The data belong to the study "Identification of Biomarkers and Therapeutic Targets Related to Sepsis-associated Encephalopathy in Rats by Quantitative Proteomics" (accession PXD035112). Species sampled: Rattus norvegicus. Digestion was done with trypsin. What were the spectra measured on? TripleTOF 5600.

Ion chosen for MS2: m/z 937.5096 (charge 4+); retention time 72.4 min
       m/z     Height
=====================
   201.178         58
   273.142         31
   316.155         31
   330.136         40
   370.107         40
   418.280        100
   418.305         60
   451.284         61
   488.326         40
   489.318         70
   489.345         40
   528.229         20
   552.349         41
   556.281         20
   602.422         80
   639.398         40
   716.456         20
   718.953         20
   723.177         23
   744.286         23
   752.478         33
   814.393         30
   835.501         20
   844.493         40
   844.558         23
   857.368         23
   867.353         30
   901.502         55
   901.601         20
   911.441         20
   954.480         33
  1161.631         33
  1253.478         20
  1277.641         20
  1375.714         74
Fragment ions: 639.398: y(3), 752.478: y(4), 418.305: b(1), 602.422: b(3), 716.456: b(4), 1161.631: b(8), 1375.714: b(10)
Ranked matches:
* (itraq8)-LAINQGMEVDLVTGLAIEEAC(cam)YAQTISTK(itraq8)	fairly high
Modifications: an iTRAQ 8-plex tag on the N-terminus, carbamidomethylation on C21 and an iTRAQ 8-plex tag on K29 | Theoretical neutral mass: 3745.9732 Da | Error: +9.6 ppm | Bonds covered: 7 of 28 | Taxon: Rattus norvegicus